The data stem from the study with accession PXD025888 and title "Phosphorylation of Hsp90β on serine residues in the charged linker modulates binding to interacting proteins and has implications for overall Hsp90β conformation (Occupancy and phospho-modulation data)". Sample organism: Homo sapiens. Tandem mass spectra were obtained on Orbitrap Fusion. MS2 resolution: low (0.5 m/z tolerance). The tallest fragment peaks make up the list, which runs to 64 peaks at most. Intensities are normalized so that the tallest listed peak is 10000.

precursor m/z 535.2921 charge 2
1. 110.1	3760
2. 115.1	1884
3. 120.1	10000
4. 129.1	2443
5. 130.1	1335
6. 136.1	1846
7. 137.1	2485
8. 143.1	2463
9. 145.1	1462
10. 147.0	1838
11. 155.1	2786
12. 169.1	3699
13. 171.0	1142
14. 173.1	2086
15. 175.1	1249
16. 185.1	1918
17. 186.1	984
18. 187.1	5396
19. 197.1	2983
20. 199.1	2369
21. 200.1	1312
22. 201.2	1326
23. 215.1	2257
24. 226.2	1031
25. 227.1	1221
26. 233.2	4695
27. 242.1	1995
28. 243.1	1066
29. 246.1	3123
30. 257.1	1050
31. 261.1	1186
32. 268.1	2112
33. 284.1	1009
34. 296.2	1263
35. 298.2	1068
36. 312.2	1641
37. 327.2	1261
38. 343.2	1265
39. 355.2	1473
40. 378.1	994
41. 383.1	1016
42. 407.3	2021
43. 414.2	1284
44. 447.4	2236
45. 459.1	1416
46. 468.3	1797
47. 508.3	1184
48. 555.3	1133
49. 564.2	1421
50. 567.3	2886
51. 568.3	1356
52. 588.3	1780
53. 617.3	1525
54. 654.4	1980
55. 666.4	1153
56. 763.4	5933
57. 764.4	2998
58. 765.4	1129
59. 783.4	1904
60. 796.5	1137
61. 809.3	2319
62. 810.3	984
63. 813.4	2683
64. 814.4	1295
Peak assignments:
y1+ +K[+8.0142] 155.1
y2+ +S 242.1
y3+ +L 355.2
y5+ +DF 617.3
y7+ +PV 813.4
y7++ 407.3
b2+ +AA 143.1
b3+ +N 257.1
y1-H2O+ 137.1
a2+ 115.1
Imm-F 120.1
y7+ isotope 814.4
Proposed sequence: AANPVDFLSK[+8.0142] (99%)
Modified residues: a heavy SILAC label on K10
Formula: C42[13C]6H76N10[15N]2O15
Calculated monoisotopic mass: 1068.5695 Da
Share of listed intensity explained: 24%
Cleavages seen: 6 of 9
From protein: pre-rRNA 2'-O-ribose RNA methyltransferase FTSJ3 (FTSJ3, Q8IY81)
Protein positions: 260-269
Protein's organism: Homo sapiens
Precursor neutral mass: 1068.570 Da